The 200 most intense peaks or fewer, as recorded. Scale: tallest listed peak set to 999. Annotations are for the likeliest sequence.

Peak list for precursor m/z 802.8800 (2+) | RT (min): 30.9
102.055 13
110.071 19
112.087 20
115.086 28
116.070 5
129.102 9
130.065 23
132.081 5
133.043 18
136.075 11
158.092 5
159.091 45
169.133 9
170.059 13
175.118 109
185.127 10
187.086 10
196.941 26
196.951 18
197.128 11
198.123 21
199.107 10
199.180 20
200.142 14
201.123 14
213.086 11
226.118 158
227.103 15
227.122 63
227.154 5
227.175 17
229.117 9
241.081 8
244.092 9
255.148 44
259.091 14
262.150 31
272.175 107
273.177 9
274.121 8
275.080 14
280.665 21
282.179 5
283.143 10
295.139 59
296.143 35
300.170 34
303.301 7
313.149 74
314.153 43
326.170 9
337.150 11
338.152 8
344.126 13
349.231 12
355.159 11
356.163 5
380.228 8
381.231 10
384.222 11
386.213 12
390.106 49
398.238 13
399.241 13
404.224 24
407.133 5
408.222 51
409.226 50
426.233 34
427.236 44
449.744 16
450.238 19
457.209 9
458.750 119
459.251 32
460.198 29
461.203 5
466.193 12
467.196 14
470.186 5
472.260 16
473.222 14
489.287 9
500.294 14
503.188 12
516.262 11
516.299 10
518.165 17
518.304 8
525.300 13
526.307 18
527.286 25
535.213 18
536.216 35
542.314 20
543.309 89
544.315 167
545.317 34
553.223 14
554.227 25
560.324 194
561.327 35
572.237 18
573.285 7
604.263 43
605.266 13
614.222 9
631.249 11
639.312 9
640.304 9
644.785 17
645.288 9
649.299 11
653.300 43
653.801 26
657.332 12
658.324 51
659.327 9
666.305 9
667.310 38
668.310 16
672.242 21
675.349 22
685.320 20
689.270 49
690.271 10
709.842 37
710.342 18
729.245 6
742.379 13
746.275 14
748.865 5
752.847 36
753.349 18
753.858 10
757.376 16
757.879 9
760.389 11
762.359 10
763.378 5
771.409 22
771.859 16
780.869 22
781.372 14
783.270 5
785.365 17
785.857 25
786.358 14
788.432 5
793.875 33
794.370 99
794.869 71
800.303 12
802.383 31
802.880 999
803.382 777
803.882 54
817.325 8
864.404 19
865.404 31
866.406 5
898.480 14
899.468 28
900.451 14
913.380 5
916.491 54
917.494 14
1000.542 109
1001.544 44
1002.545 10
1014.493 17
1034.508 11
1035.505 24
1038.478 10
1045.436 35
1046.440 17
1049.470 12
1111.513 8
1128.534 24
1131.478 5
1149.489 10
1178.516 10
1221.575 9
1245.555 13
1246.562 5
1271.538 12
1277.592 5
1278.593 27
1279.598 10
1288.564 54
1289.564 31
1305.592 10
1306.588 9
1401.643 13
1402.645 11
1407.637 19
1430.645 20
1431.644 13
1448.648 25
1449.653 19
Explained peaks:
175.118 → y1 +R
489.287 → y4 +GTR
560.324 → y5 +A
675.349 → y6 +D
788.432 → y7 +I
916.491 → y8 +Q
458.750 → y8²⁺
516.262 → y9²⁺ +D
573.285 → y10²⁺ +N
1305.592 → y11 +C(+57.02)
653.300 → y11²⁺
709.842 → y12²⁺ +L
300.170 → b2 +WL
460.198 → b3 +C(+57.02)
689.270 → b5 +ND
817.325 → b6 +Q
1045.436 → b8 +ID
1430.645 → b12
158.092 → y1-NH3
472.260 → y4-NH3
542.314 → y5-H2O
658.324 → y6-NH3
771.409 → y7-NH3
898.480 → y8-H2O
899.468 → y8-NH3
449.744 → y8-H2O²⁺
450.238 → y8-NH3²⁺
1014.493 → y9-NH3
1128.534 → y10-NH3
1288.564 → y11-NH3
644.785 → y11-NH3²⁺
1401.643 → y12-NH3
672.242 → b5-NH3
800.303 → b6-NH3
913.380 → b7-NH3
272.175 → a2
1402.645 → a12
793.875 → precursor-H2O²⁺
794.370 → precursor-NH3²⁺
802.880 → precursor²⁺
201.123 → internal-ID-CO
229.117 → internal-ID
244.092 → internal-DQ
274.121 → internal-LC(+57.02)
275.080 → internal-C(+57.02)N
386.213 → internal-AGTR
390.106 → internal-C(+57.02)ND
503.188 → internal-LC(+57.02)ND
518.165 → internal-C(+57.02)NDQ
112.087 → Imm-R-NH3
133.043 → Imm-C(cam)
159.091 → Imm-W
273.177 → a2 isotope
459.251 → y8²⁺ isotope
461.203 → b3 isotope
561.327 → y5 isotope
645.288 → y11-NH3²⁺ isotope
653.801 → y11²⁺ isotope
659.327 → y6-NH3 isotope
690.271 → b5 isotope
710.342 → y12²⁺ isotope
794.869 → precursor-NH3²⁺ isotope
803.382 → precursor²⁺ isotope
803.882 → precursor²⁺ 2nd isotope
917.494 → y8 isotope
1046.440 → b8 isotope
1289.564 → y11-NH3 isotope
1306.588 → y11 isotope
1431.644 → b12 isotope
Ranked matches: {"WLC(+57.02)NDQIDAGTRR": 0.99}
Molecular formula: C66H105N23O22S | Theoretical neutral mass: 1603.7525 Da | Error: -4.4 ppm | Explained intensity: 58% | Bond coverage: 10 of 12 | Organism: Homo sapiens | Order taken from the database: G10-R12

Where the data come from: The sample derives from Homo sapiens. The sample: strain: HEK293; material: cells; extract: total proteome; method: SILAC labelling; fraction: 05. The enzyme used for digestion was trypsin. For these spectra the fragmentation method was HCD.